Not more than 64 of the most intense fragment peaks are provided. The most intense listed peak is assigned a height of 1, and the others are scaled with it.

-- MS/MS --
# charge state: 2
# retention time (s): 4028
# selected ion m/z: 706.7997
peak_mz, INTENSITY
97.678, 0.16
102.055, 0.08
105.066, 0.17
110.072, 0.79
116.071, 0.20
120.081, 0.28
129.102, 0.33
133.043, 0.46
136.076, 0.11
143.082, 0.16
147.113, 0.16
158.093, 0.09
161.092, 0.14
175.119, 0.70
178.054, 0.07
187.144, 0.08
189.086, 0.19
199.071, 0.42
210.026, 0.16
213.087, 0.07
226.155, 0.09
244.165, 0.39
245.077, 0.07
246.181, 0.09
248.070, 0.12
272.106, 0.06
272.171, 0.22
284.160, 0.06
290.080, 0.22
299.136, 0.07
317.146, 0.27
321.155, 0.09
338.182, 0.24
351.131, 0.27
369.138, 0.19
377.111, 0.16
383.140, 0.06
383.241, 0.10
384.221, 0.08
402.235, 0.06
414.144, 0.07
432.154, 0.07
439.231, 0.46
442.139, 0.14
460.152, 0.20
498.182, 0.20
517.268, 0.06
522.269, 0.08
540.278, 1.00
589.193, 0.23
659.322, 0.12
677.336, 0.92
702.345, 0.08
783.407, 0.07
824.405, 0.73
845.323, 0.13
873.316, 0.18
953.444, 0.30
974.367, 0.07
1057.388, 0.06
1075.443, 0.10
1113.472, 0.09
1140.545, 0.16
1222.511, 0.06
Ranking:
  [-17.0265]-QTSC[+57.0215]EFHTTYR	0.99
PTMs: cyclisation to pyroglutamate on the N-terminus and carbamidomethylation on C4
Mass error: +1.5 ppm
Intensity explained: 64%
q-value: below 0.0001
Protein match: Uncharacterized protein (LtaPh_3300100, A0A640KW45)
Residues: 429-439
Taxon: Leishmania tarentolae
Fragment annotation: 102.055 Imm-E, 110.072 Imm-H, 120.081 Imm-F, 133.043 Imm-C(cam), 136.076 Imm-Y, 158.093 y1-NH3, 161.092 int. TS-CO, 175.119 y1, 189.086 int. TS, 213.087 b2, 248.070 int. SC[+57.0215], 290.080 int. C[+57.0215]E, 321.155 y2-NH3, 338.182 y2, 377.111 int. SC[+57.0215]E, 432.154 a4, 439.231 y3, 442.139 b4-H2O, 460.152 b4, 522.269 y4-H2O, 540.278 y4, 589.193 b5, 659.322 y5-H2O, 677.336 y5, 824.405 y6, 845.323 a7, 873.316 b7, 953.444 y7, 974.367 b8, 1113.472 y8

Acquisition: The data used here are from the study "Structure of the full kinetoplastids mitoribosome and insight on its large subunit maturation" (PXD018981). Species in the dataset: Leishmania tarentolae and Trypanosoma cruzi cruzi. Enzyme used for proteolysis: trypsin. The measurements used Q Exactive as the mass spectrometer and HCD for fragmentation.